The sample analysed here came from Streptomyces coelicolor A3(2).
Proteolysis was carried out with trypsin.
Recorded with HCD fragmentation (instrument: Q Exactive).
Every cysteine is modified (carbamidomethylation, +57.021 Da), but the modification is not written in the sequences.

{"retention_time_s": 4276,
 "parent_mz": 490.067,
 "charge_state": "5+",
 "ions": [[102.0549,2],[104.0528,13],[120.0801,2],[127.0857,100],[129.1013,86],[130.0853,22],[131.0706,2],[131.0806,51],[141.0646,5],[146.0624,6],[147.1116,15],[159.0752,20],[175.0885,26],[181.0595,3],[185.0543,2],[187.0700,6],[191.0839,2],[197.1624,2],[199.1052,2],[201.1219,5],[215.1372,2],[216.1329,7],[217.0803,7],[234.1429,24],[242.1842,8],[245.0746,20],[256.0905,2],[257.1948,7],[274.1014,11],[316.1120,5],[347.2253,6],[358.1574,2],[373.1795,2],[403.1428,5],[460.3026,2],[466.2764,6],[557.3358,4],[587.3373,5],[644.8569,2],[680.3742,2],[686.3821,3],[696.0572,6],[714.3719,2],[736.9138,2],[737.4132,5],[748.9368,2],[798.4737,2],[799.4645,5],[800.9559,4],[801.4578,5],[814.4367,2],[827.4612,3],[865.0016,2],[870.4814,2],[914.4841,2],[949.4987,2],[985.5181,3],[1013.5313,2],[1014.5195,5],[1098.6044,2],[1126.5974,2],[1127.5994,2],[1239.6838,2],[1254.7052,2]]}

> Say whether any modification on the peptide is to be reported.
No.

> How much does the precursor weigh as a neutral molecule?
Mass (neutral) 2445.299 Da, computed as (m/z − 1.00728) × 5.

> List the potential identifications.
AMSADEIKKLADLESREVLLSK (0.95)

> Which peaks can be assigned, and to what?
147.1116 = y_1, 234.1429 = y_2, 347.2253 = y_3, 460.3026 = y_4, 466.2764 = y_8(2+), 587.3373 = y_10(2+), 644.8569 = y_11(2+), 680.3742 = y_12(2+), 736.9138 = y_13(2+), 800.9559 = y_14(2+), 865.0016 = y_15(2+), 696.0572 = y_18(3+), 129.1013 = y_1-H2O, 130.0853 = y_1-NH3, 216.1329 = y_2-H2O, 175.0885 = a_2, 256.0905 = internal-SAD-H2O, 274.1014 = internal-SAD, 316.1120 = internal-ADE, 358.1574 = internal-DEI, 373.1795 = internal-ESR, 403.1428 = internal-SADE, 102.0549 = imm E, 104.0528 = imm M, 801.4578 = y_14(2+) isotope

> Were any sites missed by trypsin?
3 skipped, after K8, K9 and R16.

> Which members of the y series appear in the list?
y1, y2, y3, y4, y8, y10, y11, y12, y13, y14, y15 and y18.

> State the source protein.
Large ribosomal subunit protein uL10 (rplJ, P41103), residues 114 to 135.

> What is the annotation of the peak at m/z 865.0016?
The m/z 865.0016 peak is y_15(2+), meaning the last 15 residues (KKLADLESREVLLSK), charge 2+.